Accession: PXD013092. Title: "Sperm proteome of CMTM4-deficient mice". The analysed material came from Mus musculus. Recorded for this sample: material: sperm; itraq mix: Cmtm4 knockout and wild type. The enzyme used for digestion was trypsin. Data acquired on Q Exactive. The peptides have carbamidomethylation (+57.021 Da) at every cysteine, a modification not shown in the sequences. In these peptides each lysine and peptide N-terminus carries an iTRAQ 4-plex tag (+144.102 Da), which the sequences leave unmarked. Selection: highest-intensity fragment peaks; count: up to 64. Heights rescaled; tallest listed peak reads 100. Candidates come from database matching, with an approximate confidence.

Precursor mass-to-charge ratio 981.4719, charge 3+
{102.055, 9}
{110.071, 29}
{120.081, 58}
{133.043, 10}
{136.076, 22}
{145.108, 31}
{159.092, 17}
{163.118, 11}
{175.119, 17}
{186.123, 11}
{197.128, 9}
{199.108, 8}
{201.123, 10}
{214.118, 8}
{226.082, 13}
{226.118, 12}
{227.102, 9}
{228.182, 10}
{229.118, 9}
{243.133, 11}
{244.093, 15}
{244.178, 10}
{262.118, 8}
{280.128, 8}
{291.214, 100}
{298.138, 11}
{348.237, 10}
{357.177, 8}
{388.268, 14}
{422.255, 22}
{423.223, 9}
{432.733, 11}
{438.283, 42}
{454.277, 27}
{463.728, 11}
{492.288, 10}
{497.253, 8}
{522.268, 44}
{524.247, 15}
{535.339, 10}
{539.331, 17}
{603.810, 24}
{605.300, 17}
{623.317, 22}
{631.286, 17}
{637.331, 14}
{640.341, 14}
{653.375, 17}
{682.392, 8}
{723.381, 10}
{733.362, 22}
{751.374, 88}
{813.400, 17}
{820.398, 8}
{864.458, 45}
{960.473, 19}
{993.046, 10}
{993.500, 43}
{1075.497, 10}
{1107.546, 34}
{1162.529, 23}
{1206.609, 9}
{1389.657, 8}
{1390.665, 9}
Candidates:
1) VYDTQLENVEAFGGLSDFCNTFK	confident
PTMs: only the fixed ones
Calculated mass: 2941.4048 Da
Intensity explained: 68%
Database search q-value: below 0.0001
From protein: Dysferlin (Dysf, Q9ESD7)
Location: 1514-1536
Organism: Mus musculus
Order taken from the database: Y2-D3, E10-F12, G13-L15
Annotated peaks:
291.214,y1
751.374,b5
120.081,imm(F)
864.458,b6
522.268,b3
993.500,b7
438.283,y2
1107.546,b8
145.108,intact tag
1162.529,y8
136.076,imm(Y)
623.317,b4
733.362,b5-H2O
960.473,y6
813.400,y5
539.331,y3
605.300,b4-H2O
653.375,y4
244.093,internal-EN
226.082,internal-EN-H2O
186.123,internal-NV-CO
243.133,internal-LE
201.123,internal-LS
133.043,imm(C(cam))
1075.497,y7
244.178,b1
723.381,a5
229.118,internal-VE
1206.609,b9
102.055,imm(E)
1390.665,y11 M+1
262.118,internal-FGG
1389.657,y11
214.118,internal-NV
357.177,internal-LEN